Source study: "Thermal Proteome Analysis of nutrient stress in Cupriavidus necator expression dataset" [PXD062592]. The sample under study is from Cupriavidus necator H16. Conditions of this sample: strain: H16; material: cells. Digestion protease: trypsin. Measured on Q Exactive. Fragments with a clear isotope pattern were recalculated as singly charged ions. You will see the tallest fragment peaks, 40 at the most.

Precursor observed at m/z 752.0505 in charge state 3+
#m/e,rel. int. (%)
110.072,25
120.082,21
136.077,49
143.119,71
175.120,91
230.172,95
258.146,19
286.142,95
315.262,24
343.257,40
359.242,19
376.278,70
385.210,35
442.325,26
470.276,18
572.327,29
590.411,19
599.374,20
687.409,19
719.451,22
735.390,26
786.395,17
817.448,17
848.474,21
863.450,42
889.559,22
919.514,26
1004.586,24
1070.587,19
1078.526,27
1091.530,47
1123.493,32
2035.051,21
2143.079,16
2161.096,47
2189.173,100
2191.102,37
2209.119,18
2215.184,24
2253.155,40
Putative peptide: [TMT6plex]-QFLTEALVPYEDDEVTR, 0.65; else other, 0.35
Peaks accounted for: {"y1": 175.120, "y9": 1123.493, "b5": 848.474, "b6": 919.514, "immonium F": 120.082, "immonium Y": 136.077, "cleaved tag": 230.172}